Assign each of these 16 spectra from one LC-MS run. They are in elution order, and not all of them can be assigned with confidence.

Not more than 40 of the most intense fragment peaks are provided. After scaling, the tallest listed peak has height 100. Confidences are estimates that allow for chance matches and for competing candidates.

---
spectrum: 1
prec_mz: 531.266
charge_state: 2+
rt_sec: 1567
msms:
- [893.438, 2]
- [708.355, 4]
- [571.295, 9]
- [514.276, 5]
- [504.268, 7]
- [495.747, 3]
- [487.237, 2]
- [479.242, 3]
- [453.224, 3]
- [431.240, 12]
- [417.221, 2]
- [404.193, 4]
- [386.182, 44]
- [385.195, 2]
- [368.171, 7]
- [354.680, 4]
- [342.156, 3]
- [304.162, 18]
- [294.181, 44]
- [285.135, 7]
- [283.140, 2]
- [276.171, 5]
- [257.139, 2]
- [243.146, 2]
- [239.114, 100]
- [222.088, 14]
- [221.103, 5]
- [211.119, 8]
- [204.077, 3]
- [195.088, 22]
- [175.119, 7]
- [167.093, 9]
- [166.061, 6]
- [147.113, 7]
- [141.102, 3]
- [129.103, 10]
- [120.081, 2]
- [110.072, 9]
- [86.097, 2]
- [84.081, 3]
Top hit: APGQHGPNQR
Match confidence: high, 90%
Peak labels: y1 at 175.119, y3 at 417.221, y4 at 514.276, y5 at 571.295, y6 at 708.355, y6^2+ at 354.680, y8 at 893.438, y9^2+ at 495.747, y9-17^2+ at 487.237, a2 at 141.102, imm(H) at 110.072

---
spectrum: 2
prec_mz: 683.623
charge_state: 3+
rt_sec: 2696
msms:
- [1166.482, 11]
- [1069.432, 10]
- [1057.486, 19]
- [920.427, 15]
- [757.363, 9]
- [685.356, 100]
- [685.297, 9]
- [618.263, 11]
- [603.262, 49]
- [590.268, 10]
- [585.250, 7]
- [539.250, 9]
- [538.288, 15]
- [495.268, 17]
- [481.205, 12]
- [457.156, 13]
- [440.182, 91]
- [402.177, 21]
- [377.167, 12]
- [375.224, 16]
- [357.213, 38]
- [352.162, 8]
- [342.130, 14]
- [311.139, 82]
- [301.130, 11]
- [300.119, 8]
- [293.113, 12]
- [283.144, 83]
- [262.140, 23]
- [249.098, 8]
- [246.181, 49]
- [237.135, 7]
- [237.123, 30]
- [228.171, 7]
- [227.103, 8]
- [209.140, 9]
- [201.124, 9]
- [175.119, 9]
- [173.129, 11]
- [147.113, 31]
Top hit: TYHVDEHPSDTYPEDDK at M+1
Match confidence: high, 90%
Peak labels: y1 at 147.113, y2 at 262.140, y3 at 377.167, y5 at 603.262, y9 at 1069.432, y10 at 1166.482, b3 at 402.177, y5-18 at 585.250, a2 at 237.123, int. PSD at 300.119, int. PED at 342.130, int. HVD at 352.162, int. PEDD at 457.156, int. HVDE at 481.205

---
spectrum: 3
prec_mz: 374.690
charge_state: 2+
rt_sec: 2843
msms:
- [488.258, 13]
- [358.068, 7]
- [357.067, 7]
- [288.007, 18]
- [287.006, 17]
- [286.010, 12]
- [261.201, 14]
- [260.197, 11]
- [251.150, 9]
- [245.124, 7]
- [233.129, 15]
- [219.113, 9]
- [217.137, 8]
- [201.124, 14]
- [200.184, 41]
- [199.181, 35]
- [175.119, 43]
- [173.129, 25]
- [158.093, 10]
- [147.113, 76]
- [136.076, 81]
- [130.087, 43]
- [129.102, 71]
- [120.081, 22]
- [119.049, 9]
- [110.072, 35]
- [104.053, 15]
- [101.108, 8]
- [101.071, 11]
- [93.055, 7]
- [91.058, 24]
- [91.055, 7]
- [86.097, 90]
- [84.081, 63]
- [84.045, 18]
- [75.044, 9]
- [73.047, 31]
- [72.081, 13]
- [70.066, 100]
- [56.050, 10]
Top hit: unassigned

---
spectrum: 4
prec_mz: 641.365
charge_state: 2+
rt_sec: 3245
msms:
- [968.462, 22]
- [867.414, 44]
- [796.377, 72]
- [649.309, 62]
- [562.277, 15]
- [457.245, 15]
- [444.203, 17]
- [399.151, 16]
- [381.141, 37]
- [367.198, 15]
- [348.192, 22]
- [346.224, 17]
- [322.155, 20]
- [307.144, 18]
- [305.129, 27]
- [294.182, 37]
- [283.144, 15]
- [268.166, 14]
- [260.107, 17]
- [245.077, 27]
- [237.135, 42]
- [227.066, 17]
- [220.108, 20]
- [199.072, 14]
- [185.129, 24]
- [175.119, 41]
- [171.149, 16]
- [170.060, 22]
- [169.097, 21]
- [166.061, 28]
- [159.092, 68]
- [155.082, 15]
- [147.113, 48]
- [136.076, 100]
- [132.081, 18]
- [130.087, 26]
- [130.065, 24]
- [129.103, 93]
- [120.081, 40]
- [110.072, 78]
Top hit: KVPAVVYGYGTK
Match confidence: low, 50%
Peak labels: y1 at 147.113, y1-18 at 129.103, y1-17 at 130.087, imm(Y) at 136.076

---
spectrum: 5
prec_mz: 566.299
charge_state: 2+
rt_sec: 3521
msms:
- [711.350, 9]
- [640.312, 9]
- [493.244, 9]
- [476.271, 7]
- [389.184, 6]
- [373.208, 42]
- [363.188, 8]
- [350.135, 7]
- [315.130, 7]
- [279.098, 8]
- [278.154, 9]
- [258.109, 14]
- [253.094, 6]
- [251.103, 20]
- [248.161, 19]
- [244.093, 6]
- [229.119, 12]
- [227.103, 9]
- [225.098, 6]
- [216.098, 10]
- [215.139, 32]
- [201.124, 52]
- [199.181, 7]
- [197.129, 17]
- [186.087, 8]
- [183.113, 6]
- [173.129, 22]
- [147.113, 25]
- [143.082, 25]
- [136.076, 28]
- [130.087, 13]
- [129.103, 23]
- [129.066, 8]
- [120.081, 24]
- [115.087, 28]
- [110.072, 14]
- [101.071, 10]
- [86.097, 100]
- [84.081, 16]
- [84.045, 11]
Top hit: EIAN(+0.98)QVLDTK
Match confidence: low, 55%
Alternative assignments: EIANQ(+0.98)VLDTK, very low, 20%
Too few site-determining ions to place the modification firmly.
Peak labels (best match): y1 at 147.113, y2 at 248.161, y3 at 363.188, y4 at 476.271, y1-18 at 129.103, y1-17 at 130.087, a2 at 215.139, int. AN(+0.98)Q at 315.130, imm(E-18) at 84.045, imm(K-17) at 84.081, imm(L/I) at 86.097, imm(Q) at 101.071

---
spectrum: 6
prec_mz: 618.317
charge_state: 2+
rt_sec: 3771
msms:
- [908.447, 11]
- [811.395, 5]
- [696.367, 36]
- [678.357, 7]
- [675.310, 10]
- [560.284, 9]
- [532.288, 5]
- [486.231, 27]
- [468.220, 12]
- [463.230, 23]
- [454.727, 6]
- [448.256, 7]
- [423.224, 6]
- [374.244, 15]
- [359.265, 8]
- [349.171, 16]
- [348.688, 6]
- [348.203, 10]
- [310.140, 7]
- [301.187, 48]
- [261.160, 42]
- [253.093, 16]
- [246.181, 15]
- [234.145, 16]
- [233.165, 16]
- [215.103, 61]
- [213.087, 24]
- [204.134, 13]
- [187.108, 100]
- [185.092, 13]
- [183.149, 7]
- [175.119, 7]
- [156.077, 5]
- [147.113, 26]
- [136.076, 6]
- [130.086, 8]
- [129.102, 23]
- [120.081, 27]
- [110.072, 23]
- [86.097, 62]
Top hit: DVLPDPIHN(+0.98)SK
Match confidence: very high, 99%
Peak labels: y1 at 147.113, y2 at 234.145, y3 at 349.171, y4 at 486.231, y6 at 696.367, y6^2+ at 348.688, y7 at 811.395, y8 at 908.447, y8^2+ at 454.727, b2 at 215.103, y1-18 at 129.102, y1-17 at 130.086, y4-18 at 468.220, y6-18 at 678.357, a2 at 187.108, int. PD-28 at 185.092, int. PD at 213.087, int. HN(+0.98) at 253.093, int. PDP at 310.140, int. PIH at 348.203, int. LPDP at 423.224, int. DPIH at 463.230, int. PDPIH at 560.284, int. PDPIHN(+0.98) at 675.310, imm(L/I) at 86.097, imm(H) at 110.072

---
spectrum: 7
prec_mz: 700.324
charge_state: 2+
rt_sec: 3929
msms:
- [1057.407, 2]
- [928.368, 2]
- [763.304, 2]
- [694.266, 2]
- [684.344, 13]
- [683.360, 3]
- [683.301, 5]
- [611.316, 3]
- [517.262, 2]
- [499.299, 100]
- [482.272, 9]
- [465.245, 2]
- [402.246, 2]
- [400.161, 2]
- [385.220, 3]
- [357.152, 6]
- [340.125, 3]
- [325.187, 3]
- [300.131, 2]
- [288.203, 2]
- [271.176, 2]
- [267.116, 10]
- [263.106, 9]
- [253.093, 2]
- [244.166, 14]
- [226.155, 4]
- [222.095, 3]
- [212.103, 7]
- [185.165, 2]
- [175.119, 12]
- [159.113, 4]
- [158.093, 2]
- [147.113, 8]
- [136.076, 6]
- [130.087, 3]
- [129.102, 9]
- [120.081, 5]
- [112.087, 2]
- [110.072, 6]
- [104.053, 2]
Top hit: MYFDHYAEVPK
Match confidence: high, 85%
Peak labels: y1 at 147.113, y2 at 244.166, b5 at 694.266, b7 at 928.368, b8 at 1057.407, y1-18 at 129.102, y1-17 at 130.087, y2-18 at 226.155, a2 at 267.116, int. FDH at 400.161, imm(M) at 104.053, imm(H) at 110.072, imm(F) at 120.081, imm(Y) at 136.076

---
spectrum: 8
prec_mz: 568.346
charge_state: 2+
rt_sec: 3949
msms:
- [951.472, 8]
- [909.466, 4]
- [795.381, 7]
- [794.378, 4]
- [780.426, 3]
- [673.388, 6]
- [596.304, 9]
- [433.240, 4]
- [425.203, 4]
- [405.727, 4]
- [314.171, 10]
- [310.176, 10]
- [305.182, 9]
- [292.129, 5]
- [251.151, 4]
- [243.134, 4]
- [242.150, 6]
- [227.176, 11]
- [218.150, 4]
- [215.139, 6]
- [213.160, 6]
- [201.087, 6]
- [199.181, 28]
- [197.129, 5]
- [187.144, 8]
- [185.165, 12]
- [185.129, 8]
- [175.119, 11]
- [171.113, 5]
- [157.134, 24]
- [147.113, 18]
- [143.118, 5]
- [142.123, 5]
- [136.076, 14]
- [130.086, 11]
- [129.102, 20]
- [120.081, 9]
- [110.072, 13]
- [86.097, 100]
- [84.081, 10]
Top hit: VILHGIGDALK
Match confidence: moderate, 75%
Peak labels: y1 at 147.113, y7 at 673.388, y8^2+ at 405.727, b2 at 213.160, y1-18 at 129.102, y1-17 at 130.086, a2 at 185.165, imm(K-17) at 84.081, imm(L/I) at 86.097, imm(H) at 110.072

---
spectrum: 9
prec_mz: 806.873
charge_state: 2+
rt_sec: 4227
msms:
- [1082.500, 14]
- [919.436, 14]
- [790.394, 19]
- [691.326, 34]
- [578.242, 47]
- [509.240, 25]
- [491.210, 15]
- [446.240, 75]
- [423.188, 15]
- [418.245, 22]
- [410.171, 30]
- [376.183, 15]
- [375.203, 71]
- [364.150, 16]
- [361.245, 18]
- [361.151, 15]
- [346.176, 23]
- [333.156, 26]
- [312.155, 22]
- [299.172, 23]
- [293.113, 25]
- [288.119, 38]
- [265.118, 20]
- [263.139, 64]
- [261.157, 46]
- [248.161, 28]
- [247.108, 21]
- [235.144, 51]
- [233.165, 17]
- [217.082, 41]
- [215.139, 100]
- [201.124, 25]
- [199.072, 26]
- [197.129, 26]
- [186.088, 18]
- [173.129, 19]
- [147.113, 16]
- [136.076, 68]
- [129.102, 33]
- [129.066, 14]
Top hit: EISEAYEVLSDDNK at M+1
Match confidence: very high, 98%
Peak labels: y1 at 147.113, y2 at 261.157, y3 at 376.183, y4 at 491.210, y5 at 578.242, y6 at 691.326, y7 at 790.394, y8 at 919.436, y9 at 1082.500, y1-18 at 129.102, b3-18 at 312.155, a2 at 215.139, int. SEA at 288.119, int. EAY at 364.150, imm(Y) at 136.076

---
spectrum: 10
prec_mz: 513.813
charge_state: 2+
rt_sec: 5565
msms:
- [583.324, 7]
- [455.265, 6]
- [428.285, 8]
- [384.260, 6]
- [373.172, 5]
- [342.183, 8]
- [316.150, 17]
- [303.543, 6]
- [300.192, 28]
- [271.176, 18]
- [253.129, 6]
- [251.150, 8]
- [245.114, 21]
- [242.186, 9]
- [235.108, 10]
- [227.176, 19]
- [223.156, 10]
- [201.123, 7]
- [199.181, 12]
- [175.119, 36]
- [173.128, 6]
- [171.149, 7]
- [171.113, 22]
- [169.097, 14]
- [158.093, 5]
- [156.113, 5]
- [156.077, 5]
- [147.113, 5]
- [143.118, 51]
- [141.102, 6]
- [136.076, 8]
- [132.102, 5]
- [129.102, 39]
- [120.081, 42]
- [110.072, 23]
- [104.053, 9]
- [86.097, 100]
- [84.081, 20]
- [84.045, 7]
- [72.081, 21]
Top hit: GLSDILKPAL
Match confidence: moderate, 70%
Peak labels: y1 at 132.102, y3 at 300.192, y4 at 428.285, b2 at 171.113, b4 at 373.172, a2 at 143.118, int. LSD at 316.150, imm(K-17) at 84.081, imm(L/I) at 86.097

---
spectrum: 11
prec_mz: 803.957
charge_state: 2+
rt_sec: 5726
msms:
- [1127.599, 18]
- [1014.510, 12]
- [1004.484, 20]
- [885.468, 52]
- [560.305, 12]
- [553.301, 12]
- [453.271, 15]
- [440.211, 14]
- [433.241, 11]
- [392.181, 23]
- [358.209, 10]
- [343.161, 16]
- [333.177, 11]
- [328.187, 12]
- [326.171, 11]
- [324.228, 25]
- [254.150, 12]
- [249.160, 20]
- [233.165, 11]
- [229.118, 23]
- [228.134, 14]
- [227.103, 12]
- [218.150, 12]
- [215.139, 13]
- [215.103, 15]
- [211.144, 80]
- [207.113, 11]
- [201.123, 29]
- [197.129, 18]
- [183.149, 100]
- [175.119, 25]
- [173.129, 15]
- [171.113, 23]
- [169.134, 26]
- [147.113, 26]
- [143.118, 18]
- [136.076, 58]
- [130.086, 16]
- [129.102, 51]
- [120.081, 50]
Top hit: GLVPIIEPEVNIN(+0.98)AK
Match confidence: high, 95%
Peak labels: y1 at 147.113, y2 at 218.150, y3 at 333.177, y5 at 560.305, y8 at 885.468, y9 at 1014.510, y10 at 1127.599, b2 at 171.113, y1-18 at 129.102, y1-17 at 130.086, y2-17 at 201.123, a2 at 143.118, int. PII at 324.228, int. PEV at 326.171, int. EVN at 343.161, int. PEVN at 440.211, int. PIIE at 453.271, int. PEVNI at 553.301

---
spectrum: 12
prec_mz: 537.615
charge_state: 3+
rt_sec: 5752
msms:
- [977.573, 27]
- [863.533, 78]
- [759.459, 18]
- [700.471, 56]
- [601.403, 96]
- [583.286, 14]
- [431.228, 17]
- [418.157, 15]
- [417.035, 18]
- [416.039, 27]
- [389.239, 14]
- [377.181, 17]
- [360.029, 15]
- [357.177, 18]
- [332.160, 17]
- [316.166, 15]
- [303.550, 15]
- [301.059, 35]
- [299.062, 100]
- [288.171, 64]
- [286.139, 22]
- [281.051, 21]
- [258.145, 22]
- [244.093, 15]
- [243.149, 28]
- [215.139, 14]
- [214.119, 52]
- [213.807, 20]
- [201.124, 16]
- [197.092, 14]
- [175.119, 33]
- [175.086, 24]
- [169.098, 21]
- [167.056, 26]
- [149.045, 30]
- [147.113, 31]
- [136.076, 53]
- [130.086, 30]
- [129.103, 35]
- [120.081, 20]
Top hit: SSNELLLATEYLEK at M+1
Match confidence: low, 60%
Peak labels: y1 at 147.113, y3 at 389.239, b4 at 418.157, y1-18 at 129.103, y1-17 at 130.086, y2-18 at 258.145, imm(Y) at 136.076

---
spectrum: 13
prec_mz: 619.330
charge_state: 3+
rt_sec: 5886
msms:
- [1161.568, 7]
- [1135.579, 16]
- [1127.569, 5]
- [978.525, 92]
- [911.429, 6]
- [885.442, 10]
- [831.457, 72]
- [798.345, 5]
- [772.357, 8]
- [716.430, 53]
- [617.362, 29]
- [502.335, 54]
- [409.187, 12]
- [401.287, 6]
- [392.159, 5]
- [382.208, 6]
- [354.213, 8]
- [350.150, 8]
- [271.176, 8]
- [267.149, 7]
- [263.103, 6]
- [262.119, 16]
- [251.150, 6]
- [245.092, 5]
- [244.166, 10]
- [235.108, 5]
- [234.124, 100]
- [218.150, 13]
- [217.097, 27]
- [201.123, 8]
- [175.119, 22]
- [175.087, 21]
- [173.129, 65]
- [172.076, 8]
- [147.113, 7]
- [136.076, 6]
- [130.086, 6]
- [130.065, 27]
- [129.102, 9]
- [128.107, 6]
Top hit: SIGGPGLIHLLNGMYDAK
Match confidence: high, 90%
Peak labels: y1 at 147.113, y2 at 218.150, y7 at 798.345, y8 at 911.429, y10 at 1161.568, b2 at 201.123, y1-18 at 129.102, y1-17 at 130.086, a2 at 173.129, imm(Y) at 136.076

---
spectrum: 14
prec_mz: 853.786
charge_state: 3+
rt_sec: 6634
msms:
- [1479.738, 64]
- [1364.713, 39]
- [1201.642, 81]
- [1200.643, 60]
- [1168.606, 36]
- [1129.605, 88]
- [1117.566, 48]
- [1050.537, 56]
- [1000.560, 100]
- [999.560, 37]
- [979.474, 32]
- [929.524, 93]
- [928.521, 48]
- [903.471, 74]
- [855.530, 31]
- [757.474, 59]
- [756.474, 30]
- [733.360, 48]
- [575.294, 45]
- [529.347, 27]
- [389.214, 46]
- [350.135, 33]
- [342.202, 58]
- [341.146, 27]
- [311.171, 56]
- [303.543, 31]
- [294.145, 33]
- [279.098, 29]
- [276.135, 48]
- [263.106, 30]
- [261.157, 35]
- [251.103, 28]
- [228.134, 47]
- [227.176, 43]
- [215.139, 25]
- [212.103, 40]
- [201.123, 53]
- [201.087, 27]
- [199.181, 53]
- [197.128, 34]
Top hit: NPVFKPENLEINLFGISAWGANK at M+1
Match confidence: high, 90%
Peak labels: y2 at 261.157, y4 at 389.214, y5 at 575.294, y7 at 733.360, y9 at 903.471, y10 at 1050.537, b2 at 212.103, b3 at 311.171, b6^2+ at 342.202, b10 at 1168.606, b3-17 at 294.145, int. PEN at 341.146

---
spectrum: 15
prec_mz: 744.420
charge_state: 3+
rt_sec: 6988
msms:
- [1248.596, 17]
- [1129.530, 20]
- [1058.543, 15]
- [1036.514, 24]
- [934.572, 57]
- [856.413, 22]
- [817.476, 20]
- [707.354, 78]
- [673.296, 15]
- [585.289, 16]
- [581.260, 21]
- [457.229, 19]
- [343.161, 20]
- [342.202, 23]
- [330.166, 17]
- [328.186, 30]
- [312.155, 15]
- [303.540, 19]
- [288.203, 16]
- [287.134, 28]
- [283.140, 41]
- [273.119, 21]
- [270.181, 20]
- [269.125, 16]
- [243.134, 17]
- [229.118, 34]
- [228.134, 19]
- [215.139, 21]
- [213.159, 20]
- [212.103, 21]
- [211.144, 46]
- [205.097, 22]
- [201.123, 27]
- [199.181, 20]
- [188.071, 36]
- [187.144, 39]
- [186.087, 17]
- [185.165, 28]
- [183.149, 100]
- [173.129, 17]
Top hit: ATNIPPHNLTELINGVLSLSK
Match confidence: very low, 35%
Peak labels: y8 at 817.476, b3 at 287.134, b3-18 at 269.125

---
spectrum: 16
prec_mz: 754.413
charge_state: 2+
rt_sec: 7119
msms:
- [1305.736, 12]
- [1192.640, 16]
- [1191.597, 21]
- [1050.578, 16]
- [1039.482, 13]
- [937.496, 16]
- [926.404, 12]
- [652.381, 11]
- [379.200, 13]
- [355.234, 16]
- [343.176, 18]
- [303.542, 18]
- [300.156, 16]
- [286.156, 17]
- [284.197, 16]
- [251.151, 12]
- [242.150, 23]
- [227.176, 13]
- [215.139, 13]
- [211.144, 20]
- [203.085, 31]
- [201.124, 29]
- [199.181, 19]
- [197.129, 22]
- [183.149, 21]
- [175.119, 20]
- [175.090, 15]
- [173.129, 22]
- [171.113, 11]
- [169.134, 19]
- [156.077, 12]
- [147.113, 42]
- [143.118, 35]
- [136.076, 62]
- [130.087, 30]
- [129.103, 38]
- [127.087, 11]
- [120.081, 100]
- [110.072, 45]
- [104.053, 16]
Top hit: MALAAILEAGLDGIK plus a sodium ion in place of a proton (+21.982 Da), site not determined
Match confidence: low, 40%
Peak labels: y1 at 147.113, y9 at 937.496, y10 at 1050.578, y12 at 1192.640, y13 at 1305.736, b2 at 203.085, b12 at 1191.597, y1-18 at 129.103, y1-17 at 130.087, a2 at 175.090, int. AGL at 242.150, imm(M) at 104.053

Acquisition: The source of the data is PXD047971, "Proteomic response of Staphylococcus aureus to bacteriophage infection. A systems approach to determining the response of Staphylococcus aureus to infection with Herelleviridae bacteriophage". The specimen is from Staphylococcus aureus. The proteins underwent trypsin digestion. The mass spectrometer used for acquisition was Q Exactive HF.